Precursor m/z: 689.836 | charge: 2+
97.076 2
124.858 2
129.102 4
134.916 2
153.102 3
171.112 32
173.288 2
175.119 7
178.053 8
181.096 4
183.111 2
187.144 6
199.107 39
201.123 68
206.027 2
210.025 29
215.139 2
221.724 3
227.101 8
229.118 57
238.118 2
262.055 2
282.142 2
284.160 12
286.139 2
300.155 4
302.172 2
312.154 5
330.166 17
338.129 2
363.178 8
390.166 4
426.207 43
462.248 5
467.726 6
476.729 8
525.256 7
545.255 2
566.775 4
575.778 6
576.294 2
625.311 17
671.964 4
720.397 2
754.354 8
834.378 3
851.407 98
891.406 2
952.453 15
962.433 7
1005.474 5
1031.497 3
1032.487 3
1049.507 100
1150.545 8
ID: DLTPTPEYVGMR
ID confidence: confident
Lower-ranked matches: none found
Mods: none
Precursor neutral mass: 1377.657 Da
Fragment assignments: 175.119 y1 +R, 363.178 y3 +GM, 462.248 y4 +V, 851.407 y7 +PEY, 426.207 y7(2+), 952.453 y8 +T, 476.729 y8(2+), 1049.507 y9 +P, 525.256 y9(2+), 1150.545 y10 +T, 575.778 y10(2+), 229.118 b2 +DL, 330.166 b3 +T, 625.311 b6 +PTP, 754.354 b7 +E, 834.378 y7-NH3, 467.726 y8-H2O(2+), 1031.497 y9-H2O, 1032.487 y9-NH3, 566.775 y10-H2O(2+), 312.154 b3-H2O, 201.123 a2, 302.172 a3, 171.112 int. TP-CO, 181.096 int. TP-H2O, 187.144 int. LT-CO, 199.107 int. TP, 215.139 int. LT, 227.101 int. PE, 282.142 int. TPT-H2O, 300.155 int. TPT, 390.166 int. PEY

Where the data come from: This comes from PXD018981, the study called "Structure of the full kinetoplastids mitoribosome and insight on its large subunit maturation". Species in the dataset: Leishmania tarentolae and Trypanosoma cruzi cruzi. Enzyme: trypsin. The mass spectrometer was Q Exactive.